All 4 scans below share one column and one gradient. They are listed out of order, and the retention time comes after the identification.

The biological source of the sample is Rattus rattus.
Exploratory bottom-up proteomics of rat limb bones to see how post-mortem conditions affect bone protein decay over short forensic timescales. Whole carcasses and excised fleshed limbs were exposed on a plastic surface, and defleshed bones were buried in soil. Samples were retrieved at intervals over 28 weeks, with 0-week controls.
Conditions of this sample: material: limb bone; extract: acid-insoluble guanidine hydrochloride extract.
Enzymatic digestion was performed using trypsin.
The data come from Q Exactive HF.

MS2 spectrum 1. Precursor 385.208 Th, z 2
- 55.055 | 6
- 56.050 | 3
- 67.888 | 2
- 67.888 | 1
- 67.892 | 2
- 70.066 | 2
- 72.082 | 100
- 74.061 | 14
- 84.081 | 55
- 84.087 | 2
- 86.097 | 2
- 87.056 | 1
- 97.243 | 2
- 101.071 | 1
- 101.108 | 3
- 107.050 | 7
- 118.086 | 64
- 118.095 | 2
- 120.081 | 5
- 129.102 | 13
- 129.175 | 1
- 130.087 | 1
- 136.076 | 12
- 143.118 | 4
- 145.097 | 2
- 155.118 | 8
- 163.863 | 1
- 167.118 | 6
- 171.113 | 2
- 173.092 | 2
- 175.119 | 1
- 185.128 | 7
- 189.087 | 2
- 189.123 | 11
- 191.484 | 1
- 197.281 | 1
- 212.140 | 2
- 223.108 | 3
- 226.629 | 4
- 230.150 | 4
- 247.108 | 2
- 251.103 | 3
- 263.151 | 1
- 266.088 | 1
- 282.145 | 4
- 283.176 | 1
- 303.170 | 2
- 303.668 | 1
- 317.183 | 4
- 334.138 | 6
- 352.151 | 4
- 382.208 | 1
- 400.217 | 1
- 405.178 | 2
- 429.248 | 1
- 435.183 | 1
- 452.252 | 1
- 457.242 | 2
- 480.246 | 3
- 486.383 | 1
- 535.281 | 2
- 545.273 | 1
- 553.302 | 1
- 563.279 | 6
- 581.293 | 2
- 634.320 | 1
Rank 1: KTSYTAV [95%]
Interpreted peaks: 72.082 = immonium V, 74.061 = immonium T, 84.081 = immonium K-NH3, 101.108 = a1, 118.086 = y1, 136.076 = immonium Y, 145.097 = int TA-CO, 171.113 = y2-H2O, 173.092 = int TA, 189.087 = int TS, 189.123 = y2, 212.140 = b2-H2O, 223.108 = int SY-CO, 230.150 = b2, 251.103 = int SY, 282.145 = b5-H2O++, 317.183 = b3, 334.138 = int TSY-H2O, 352.151 = int TSY, 452.252 = a4, 480.246 = b4, 553.302 = a5, 563.279 = b5-H2O, 581.293 = b5, 634.320 = b6-H2O
RT: 17.5 min

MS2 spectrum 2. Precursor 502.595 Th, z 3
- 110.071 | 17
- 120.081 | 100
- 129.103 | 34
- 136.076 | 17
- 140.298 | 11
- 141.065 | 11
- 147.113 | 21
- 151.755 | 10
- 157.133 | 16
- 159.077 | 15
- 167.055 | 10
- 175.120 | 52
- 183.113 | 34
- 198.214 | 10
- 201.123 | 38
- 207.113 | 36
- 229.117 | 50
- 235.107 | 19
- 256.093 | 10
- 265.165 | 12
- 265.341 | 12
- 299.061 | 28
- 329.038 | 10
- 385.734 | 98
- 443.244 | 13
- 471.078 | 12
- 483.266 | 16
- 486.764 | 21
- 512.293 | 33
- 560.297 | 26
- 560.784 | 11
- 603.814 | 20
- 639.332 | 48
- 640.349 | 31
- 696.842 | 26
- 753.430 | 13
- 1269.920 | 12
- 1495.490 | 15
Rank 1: LDASFSDLGAPTRR [99%]
Interpreted peaks: 120.081 = immonium F, 141.065 = int AS-H2O, 159.077 = int AS, 175.120 = y1, 201.123 = a2, 207.113 = int SF-CO, 229.117 = b2, 235.107 = int SF, 265.165 = y4++, 385.734 = y7++, 443.244 = y8++, 486.764 = y9++, 512.293 = y4-NH3, 560.297 = y10++, 603.814 = y11++, 639.332 = y12++, 640.349 = y6-NH3, 696.842 = y13++, 753.430 = y7-NH3
RT: 37.5 min

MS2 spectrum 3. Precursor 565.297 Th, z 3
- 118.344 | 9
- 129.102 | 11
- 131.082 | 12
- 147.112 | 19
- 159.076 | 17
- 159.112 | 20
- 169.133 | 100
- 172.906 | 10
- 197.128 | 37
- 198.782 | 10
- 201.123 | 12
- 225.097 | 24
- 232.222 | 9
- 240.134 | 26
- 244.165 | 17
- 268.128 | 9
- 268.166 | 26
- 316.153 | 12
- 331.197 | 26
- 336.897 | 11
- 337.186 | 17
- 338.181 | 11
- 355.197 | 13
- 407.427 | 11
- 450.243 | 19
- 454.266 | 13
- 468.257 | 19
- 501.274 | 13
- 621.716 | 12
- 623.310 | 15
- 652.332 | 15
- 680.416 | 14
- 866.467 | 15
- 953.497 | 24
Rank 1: PVASVESASGEVLHSPK [99%]
Interpreted peaks: 129.102 = y1-H2O, 131.082 = int AS-CO, 147.112 = y1, 159.076 = int AS, 169.133 = a2, 197.128 = b2, 225.097 = int HS, 244.165 = y2, 268.166 = b3, 331.197 = y3, 337.186 = b4-H2O, 338.181 = int LHS, 355.197 = b4, 450.243 = y4-H2O, 454.266 = b5, 468.257 = y4, 652.332 = b7-H2O, 680.416 = y6, 866.467 = y8, 953.497 = y9
RT: 32.6 min

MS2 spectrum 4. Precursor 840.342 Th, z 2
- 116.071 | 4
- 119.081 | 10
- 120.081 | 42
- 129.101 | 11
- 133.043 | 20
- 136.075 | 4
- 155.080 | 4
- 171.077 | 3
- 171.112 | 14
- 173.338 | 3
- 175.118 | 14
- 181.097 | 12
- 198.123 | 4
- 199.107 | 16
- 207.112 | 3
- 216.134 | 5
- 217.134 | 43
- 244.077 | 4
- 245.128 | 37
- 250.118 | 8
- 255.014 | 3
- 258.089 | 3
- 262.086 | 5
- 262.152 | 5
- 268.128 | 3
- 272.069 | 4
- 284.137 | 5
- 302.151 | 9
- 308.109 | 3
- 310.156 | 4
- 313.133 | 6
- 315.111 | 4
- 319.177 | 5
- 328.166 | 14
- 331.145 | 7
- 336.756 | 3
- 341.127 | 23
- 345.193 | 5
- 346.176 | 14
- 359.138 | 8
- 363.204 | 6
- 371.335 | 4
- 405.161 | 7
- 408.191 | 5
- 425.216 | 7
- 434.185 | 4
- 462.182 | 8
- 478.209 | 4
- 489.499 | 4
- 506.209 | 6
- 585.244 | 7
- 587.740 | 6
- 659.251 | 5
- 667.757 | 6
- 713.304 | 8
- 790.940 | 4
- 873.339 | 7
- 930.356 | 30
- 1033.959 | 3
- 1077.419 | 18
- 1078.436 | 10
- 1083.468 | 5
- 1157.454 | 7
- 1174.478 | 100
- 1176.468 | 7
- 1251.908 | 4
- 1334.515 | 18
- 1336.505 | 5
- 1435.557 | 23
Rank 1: FPTC[+57.0215]PFGC[+57.0215]QC[+57.0215]YSR [99%]
Interpreted peaks: 120.081 = immonium F, 133.043 = immonium C(cam), 136.075 = immonium Y, 171.112 = int PT-CO, 175.118 = y1, 181.097 = int PT-H2O, 199.107 = int PT, 217.134 = a2, 244.077 = int TC[+57.0215]-H2O, 245.128 = b2, 258.089 = int C[+57.0215]P, 262.086 = int TC[+57.0215], 262.152 = y2, 302.151 = int PFG, 328.166 = b3-H2O, 341.127 = int PTC[+57.0215]-H2O, 346.176 = b3, 359.138 = int PTC[+57.0215], 405.161 = int C[+57.0215]PF, 408.191 = y3-NH3, 425.216 = y3, 462.182 = int C[+57.0215]PFG, 478.209 = a4, 506.209 = b4, 585.244 = y4, 587.740 = y9++, 659.251 = y10-NH3++, 667.757 = y10++, 713.304 = y5, 873.339 = y6, 930.356 = y7, 1077.419 = y8, 1157.454 = y9-NH3, 1174.478 = y9, 1334.515 = y10, 1435.557 = y11
RT: 43.0 min